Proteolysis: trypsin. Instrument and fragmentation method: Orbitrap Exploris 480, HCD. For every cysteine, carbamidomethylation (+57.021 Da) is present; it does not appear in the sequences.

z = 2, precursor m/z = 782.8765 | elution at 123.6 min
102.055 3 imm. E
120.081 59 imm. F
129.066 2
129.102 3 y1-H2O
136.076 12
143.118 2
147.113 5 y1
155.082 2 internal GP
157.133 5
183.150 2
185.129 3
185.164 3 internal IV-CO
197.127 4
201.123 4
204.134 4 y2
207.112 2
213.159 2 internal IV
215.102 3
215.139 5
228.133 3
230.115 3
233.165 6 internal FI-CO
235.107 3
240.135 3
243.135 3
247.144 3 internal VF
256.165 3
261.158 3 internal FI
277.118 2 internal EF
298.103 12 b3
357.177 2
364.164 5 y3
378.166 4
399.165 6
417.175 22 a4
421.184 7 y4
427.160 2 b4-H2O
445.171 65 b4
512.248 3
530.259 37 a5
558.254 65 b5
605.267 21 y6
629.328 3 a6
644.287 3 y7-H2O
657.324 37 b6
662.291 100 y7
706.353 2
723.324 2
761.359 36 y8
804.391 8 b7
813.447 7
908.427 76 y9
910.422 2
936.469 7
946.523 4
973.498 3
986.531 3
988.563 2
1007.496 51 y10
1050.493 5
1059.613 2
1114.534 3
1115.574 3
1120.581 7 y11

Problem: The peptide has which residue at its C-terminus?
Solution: K (lysine).

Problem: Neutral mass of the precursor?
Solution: The m/z less the proton mass (1.00728), all multiplied by 2, is 1563.738 Da.

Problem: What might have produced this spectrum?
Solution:
1. [-17.0265]-QGEFIVFVGPSGCGK - 99%

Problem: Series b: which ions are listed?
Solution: b3, b4, b5, b6 and b7.

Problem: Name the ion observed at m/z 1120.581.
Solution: That peak, m/z 1120.581, is y11: the last 11 residues (IVFVGPSGCGK), charge 1+.

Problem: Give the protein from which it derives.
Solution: Alpha-glucoside transport ATP-binding protein (aglK, Q1MLB0, Rhizobium johnstonii), residues 28 to 42; it is shared, with other genes numbering 9.